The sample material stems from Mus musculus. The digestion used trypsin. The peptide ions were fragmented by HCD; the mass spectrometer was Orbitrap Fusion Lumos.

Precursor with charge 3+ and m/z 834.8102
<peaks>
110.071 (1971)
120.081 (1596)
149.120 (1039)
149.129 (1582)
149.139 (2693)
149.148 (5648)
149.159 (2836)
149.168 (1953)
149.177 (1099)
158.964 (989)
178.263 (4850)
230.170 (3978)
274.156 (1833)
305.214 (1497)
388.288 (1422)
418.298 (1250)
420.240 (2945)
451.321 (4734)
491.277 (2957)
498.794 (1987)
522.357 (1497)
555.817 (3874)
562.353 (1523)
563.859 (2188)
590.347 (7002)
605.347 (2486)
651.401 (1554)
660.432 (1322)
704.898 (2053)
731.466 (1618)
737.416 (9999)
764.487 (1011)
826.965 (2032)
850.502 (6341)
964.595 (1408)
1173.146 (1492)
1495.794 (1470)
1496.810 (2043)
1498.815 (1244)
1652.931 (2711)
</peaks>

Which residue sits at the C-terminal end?
K = lysine.

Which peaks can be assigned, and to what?
* 451.321 = y1 +K[TMTpro]
* 563.859 = y4²⁺ +NEK[TMTpro]
* 1652.931 = y9
* 826.965 = y9²⁺
* 420.240 = b1 +[TMTpro]-D
* 491.277 = b2 +A
* 590.347 = b3 +V
* 737.416 = b4 +F
* 850.502 = b5 +I
* 562.353 = a3
* 120.081 = Imm-F
* 305.214 = whole tag

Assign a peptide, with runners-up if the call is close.
- [TMTpro]-DAVFIPAGWDNEK[TMTpro]K[TMTpro] - 99%

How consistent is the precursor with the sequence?
Taking 834.8106 as the calculated m/z, the error equals -0.5 ppm.

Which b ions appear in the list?
b1, b2, b3, b4 and b5.

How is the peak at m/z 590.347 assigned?
Ion b3 is the peak at m/z 590.347: the first 3 residues (DAV), charge 1+.